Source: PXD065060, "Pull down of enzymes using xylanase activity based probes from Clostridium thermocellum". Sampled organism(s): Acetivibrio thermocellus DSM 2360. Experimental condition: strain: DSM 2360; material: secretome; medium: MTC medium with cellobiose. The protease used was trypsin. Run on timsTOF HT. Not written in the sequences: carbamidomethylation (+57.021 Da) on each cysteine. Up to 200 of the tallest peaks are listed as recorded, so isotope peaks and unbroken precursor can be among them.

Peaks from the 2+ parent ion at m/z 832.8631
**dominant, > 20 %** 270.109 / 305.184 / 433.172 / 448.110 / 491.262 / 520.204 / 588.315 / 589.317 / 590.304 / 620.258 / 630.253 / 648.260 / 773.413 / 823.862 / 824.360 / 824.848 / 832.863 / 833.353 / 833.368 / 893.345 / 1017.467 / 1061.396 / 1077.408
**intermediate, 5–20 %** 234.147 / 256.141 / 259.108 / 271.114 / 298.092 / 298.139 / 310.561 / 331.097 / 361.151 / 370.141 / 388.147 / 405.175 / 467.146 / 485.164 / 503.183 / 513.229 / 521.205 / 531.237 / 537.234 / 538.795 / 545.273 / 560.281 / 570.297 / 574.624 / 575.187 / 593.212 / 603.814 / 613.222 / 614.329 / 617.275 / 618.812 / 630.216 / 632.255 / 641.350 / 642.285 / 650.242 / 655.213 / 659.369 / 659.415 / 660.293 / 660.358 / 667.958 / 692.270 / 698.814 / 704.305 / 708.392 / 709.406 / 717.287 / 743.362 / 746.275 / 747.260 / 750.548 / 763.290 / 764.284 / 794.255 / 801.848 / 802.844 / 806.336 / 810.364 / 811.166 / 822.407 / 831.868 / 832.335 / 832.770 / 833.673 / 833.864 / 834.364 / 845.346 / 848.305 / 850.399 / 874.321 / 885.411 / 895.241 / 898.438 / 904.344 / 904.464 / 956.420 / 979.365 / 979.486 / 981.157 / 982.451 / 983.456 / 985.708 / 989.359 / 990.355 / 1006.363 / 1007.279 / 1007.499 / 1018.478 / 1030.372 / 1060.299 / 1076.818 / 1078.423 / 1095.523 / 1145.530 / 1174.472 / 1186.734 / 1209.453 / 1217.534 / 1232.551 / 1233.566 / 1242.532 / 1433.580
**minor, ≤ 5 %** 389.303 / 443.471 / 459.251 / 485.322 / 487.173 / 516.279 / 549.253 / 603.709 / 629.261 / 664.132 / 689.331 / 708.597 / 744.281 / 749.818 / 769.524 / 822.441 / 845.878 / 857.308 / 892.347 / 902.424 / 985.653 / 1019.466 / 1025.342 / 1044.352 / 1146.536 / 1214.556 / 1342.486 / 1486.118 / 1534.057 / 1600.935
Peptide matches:
1. [Delta:H(2)C(2)]-ENYSQDENAPWASK: 0.90
Modified residues: an acetaldehyde adduct on the N-terminus
Mass error: +0.1 ppm
Bond coverage: 11 of 13
Protein's organism: Acetivibrio thermocellus
Measured neutral mass: 1663.712 Da
Annotation:
234.147: y2+
270.109: b2+
271.114: b2+ iso1
305.184: y3+
405.175: a3+
433.172: b3+
491.262: y4+
503.183: b4-NH3+
520.204: b4+
521.205: b4+ iso1
570.297: y5-H2O+
588.315: y5+
589.317: y5+ iso1
630.253: b5-H2O+
641.350: y6-H2O+
648.260: b5+
746.275: b6-NH3+
763.290: b6+
823.862: precursor-H2O++
824.360: precursor-NH3++
832.863: precursor++
833.368: precursor++ iso1
833.864: precursor++ iso2
834.364: precursor++ iso3
874.321: b7-H2O+
885.411: y8-NH3+
892.347: b7+
902.424: y8+
989.359: b8-NH3+
990.355: b8-NH3+ iso1
1006.363: b8+
1017.467: y9+
1018.478: y9+ iso1
1077.408: b9+
1145.530: y10+
1146.536: y10+ iso1
1174.472: b10+
1214.556: y11-H2O+
1232.551: y11+